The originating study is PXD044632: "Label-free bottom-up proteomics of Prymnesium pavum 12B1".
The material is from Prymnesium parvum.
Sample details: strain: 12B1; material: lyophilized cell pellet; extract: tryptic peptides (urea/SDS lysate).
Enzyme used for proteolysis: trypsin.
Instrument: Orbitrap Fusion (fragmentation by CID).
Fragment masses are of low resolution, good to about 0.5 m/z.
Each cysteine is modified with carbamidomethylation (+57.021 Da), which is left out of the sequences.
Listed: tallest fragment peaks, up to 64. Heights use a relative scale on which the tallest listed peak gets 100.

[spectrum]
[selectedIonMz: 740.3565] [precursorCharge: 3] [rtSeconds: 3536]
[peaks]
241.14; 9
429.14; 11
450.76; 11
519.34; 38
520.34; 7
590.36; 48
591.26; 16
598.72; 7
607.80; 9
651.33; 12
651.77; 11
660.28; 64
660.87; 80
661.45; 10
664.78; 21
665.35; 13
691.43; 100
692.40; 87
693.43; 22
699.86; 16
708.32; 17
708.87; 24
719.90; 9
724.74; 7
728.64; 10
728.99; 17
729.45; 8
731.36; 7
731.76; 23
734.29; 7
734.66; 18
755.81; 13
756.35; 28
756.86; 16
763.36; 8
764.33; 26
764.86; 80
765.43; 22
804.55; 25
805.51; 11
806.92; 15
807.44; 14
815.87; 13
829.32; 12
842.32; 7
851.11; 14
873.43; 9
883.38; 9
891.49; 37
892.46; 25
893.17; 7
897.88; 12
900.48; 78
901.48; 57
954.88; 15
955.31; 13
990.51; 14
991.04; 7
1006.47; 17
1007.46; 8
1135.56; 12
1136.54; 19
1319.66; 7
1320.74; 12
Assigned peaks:
| m/z | ion |
|---|---|
| 519.34 | y5 |
| 590.36 | y6 |
| 691.43 | y7 |
| 804.55 | y8 |
| 891.49 | y9 |
| 1006.47 | y10 |
| 1135.56 | y11 |
| 1319.66 | y13 |
| 660.28 | y13 2+ |
| 728.99 | y14 2+ |
| 764.33 | y15 2+ |
| 829.32 | y16 2+ |
| 897.88 | y17 2+ |
| 954.88 | y18 2+ |
| 241.14 | b2 |
| 763.36 | b7 |
| 900.48 | b8 |
| 450.76 | b8 2+ |
| 664.78 | b12 2+ |
| 708.32 | b13 2+ |
| 815.87 | b15 2+ |
| 851.11 | b16 2+ |
| 651.33 | y13-H2O 2+ |
| 719.90 | y14-H2O 2+ |
| 883.38 | b8-NH3 |
| 734.66 | precursor-H2O 3+ |
| 520.34 | y5 isotope |
| 591.26 | y6 isotope |
| 805.51 | y8 isotope |
| 892.46 | y9 isotope |
| 1007.46 | y10 isotope |
Peptide call: (+27.99)-VIANHEAHPSEDSLTATTAAR (probable)
PTMs: formylation on the N-terminus | Calculated mass: 2218.0614 Da | Backbone bonds with an ion: 14 of 20 | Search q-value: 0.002